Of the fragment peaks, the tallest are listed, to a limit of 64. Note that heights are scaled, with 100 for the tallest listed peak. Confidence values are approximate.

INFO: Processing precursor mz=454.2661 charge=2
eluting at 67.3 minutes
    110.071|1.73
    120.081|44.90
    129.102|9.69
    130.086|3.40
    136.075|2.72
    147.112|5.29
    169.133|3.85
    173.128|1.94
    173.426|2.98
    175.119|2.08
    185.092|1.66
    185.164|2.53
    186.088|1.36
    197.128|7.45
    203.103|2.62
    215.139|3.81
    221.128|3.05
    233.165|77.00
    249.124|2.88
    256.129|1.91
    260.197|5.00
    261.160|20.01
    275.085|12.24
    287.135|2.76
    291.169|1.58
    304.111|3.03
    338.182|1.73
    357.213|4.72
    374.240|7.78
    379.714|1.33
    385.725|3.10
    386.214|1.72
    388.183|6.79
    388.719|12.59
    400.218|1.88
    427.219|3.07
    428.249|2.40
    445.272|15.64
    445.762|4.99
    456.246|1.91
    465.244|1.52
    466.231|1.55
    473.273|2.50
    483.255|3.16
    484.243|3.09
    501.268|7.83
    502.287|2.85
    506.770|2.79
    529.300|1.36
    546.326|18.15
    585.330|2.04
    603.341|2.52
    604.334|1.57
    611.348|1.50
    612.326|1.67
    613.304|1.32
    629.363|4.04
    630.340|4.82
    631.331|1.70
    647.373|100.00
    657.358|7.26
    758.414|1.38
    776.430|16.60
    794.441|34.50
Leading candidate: IFTTANLK
Estimated confidence: confident
Modifications: none; Formula: C42H70N10O12; Calculated mass: 906.5175 Da; Error: +0.2 ppm; Explained intensity: 79%; Cleavages seen: 7 of 7; Protein match: Hydrolyase, tartrate alpha subunit/fumarate domain protein, Fe-S type (CLOSTASPAR_01200, C0CW46); Position in protein: 155-162; Precursor neutral mass: 906.518 Da; Stretches of unproven order: none
Matched peaks: y1+ = 147.112 | y2+ = 260.197 | y3+ = 374.240 | y4+ = 445.272 | y5+ = 546.326 | y6+ = 647.373 | y7+ = 794.441 | b2+ = 261.160 | y1-H2O+ = 129.102 | y1-NH3+ = 130.086 | y3-NH3+ = 357.213 | y4-NH3+ = 428.249 | y5-NH3+ = 529.300 | y6-H2O+ = 629.363 | y6-NH3+ = 630.340 | y7-H2O+ = 776.430 | y7-H2O++ = 388.719 | a2+ = 233.165 | int(TT-H2O) = 185.092 | int(AN) = 186.088 | int(TT) = 203.103 | int(FT-CO) = 221.128 | int(FT) = 249.124 | int(TAN) = 287.135 | int(TTAN) = 388.183 | int(TANL) = 400.218 | imm. F = 120.081

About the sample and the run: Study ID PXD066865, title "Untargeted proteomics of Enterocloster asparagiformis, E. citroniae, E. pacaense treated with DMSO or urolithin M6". Sample details: material: cell lysate; treatment: vehicle (DMSO); time: 4 h. Peptides were produced with trypsin as the protease. Tandem mass spectra were obtained on Orbitrap Fusion.